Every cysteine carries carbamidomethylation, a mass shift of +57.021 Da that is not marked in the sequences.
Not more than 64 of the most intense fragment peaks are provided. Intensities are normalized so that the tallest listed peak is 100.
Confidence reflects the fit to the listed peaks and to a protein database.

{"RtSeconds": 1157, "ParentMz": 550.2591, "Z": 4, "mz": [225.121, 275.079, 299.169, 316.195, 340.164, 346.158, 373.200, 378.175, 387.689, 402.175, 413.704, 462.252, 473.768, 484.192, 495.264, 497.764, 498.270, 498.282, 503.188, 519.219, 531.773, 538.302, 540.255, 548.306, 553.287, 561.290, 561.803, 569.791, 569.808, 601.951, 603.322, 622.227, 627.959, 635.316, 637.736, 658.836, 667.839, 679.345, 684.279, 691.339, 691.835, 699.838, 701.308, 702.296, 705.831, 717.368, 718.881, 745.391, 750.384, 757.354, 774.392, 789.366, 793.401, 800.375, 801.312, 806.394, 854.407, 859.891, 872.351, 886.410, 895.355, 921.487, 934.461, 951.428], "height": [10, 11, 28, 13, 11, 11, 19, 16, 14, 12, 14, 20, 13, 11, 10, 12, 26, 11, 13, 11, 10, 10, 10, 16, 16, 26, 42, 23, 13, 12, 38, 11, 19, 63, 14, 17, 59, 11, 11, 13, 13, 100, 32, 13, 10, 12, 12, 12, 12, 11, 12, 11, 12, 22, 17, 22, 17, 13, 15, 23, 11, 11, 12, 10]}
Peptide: ANLQCNVEM[Oxidation]QAINMHRPR
Probability: 98%
Modified residues: oxidation on M9
Chemical formula: C88H148N32O28S3
Calculated mass: 2197.0303 Da
Matched intensity: 51%
Bond coverage: 9 of 17
Order taken from the database: A1-L3, I12-R18
Ions assigned: 462.25 = y7++, 497.76 = y8++, 561.80 = y9++, 635.32 = y10++, 699.84 = y11++, 806.39 = y13++, 886.41 = y14++, 299.17 = b3, 701.31 = b6, 800.38 = b7, 548.31 = y4-NH3, 679.35 = y5-NH3, 793.40 = y6-NH3, 553.29 = y9-NH3++, 603.32 = y10-CH4SO++, 667.84 = y11-CH4SO++, 691.34 = y11-NH3++, 774.39 = y13-CH4SO++, 854.41 = y14-CH4SO++, 684.28 = b6-NH3, 503.19 = int(CNVE), 691.84 = y11-NH3++ isotope

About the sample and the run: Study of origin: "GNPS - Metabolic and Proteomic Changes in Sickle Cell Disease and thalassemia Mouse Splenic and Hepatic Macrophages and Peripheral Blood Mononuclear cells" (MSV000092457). The sample is from Mus musculus. The study asks how macrophage metabolism and proteome are reprogrammed in two mouse models of beta-globin disorders: Berkeley sickle cell mice (Berk-ss) and beta-thalassemia mice (Hbbth3/+). Both are compared with background C57BL6/J mice. Spleen macrophages, liver macrophages and peripheral blood mononuclear cells were profiled by metabolomics and proteomics. Peptides were produced with trypsin as the protease. Acquisition instrument: timsTOF Pro 2.